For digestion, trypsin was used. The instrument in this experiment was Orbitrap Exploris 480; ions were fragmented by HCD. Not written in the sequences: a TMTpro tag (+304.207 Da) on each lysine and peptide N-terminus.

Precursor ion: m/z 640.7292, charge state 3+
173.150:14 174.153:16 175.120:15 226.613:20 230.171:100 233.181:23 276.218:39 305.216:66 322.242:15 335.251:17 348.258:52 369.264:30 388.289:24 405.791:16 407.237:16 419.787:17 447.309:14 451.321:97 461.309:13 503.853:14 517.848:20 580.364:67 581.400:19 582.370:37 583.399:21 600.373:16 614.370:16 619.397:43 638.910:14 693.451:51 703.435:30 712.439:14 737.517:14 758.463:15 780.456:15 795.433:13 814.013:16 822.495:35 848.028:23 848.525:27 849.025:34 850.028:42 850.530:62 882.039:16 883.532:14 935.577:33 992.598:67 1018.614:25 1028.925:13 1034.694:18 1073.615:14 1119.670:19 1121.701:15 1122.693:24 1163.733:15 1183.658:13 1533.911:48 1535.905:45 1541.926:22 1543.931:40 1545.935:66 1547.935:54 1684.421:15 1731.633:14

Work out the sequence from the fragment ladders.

The precursor ion at m/z 640.7292 carries charge 3+, so its neutral mass is 1919.166 Da.

y series, read from the C-terminus, starting from water plus a proton (19.018):
y1 451.321: +432.303 = K(+304.21)
y2 580.364: +129.043 = E
y3 693.451: +113.087 = L/I
y4 822.495: +129.044 = E
y5 935.577: +113.082 = L/I
y7 1183.658: +248.081 = tentatively M(+15.99) + T, order unknown
Step from the final y ion to the whole peptide (MH+): 736.52 = K(+304.21) with the terminal +304.21

These steps get as far as K<248.081>LELEK, leaving the gaps open. Mass does not tell L from I, so L stands for either.

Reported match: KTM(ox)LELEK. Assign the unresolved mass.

- TM(ox): calculated 248.083, observed 248.081
Whole peptide: calculated 1919.158 Da, measured 1919.166.

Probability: 99%
Ion assignments:
451.321	y1
580.364	y2
693.451	y3
822.495	y4
935.577	y5
1183.658	y7
737.517	b1
369.264	b1^2
419.787	b2^2
614.370	b5^2
1018.614	y6-64
1119.670	y7-64
1034.694	b4-64
1163.733	b5-64
619.397	p-64^3
305.216	intact tag